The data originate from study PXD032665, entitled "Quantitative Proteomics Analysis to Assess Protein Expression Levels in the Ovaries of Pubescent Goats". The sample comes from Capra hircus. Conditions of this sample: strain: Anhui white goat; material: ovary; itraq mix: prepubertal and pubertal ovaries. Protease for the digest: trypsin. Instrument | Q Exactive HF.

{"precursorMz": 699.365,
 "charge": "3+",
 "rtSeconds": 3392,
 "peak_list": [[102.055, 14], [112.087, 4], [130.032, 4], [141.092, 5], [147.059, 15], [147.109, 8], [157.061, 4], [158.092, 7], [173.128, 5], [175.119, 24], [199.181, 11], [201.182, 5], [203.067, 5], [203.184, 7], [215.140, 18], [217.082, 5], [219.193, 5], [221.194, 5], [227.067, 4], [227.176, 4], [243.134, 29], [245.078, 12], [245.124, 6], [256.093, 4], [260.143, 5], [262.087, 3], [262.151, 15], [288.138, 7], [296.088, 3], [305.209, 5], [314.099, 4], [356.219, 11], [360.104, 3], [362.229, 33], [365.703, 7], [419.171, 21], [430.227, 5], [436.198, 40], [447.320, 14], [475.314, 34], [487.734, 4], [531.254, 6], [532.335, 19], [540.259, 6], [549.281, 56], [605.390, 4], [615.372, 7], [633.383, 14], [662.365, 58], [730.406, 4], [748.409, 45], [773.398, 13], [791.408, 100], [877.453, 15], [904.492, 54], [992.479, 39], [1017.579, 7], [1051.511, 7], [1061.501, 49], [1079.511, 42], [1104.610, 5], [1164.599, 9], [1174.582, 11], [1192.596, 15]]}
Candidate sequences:
- [+304.2054]-GLGTDEDSLIEIIC[+71.0371]SR [probable]
Modifications: an iTRAQ 8-plex tag on the N-terminus and propionamide on C14 | Formula: C81[13C]7H150N23[15N]O32S | Theoretical neutral mass: 2095.0774 Da | Matched intensity: 89% | Bonds covered: 15 of 15 | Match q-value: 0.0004 | Observed mass: 2095.073 Da | Stretches of unproven order: none
Assignments: 102.055 = Imm-E, 112.087 = Imm-R-NH3, 158.092 = y(1)-NH3, 175.119 = y(1), 199.181 = int LI-CO, 203.067 = int DS, 215.140 = int IE-CO, 217.082 = int TD, 227.067 = int DE-H2O, 227.176 = int LI, 243.134 = int IE, 245.078 = int DE, 245.124 = y(2)-NH3, 260.143 = int IC[+71.0371]-CO, 262.087 = int C[+71.0371]S, 262.151 = y(2), 288.138 = int IC[+71.0371], 356.219 = int LIE, 360.104 = int DED, 362.229 = b(1), 419.171 = y(3)-NH3, 436.198 = y(3), 447.320 = a(2), 475.314 = b(2), 532.335 = b(3), 549.281 = y(4), 605.390 = a(4), 615.372 = b(4)-H2O, 633.383 = b(4), 662.365 = y(5), 730.406 = b(5)-H2O, 748.409 = b(5), 773.398 = y(6)-H2O, 791.408 = y(6), 877.453 = b(6), 904.492 = y(7), 992.479 = b(7), 1017.579 = y(8), 1061.501 = b(8)-H2O, 1079.511 = b(8), 1104.610 = y(9), 1164.599 = a(9), 1174.582 = b(9)-H2O, 1192.596 = b(9)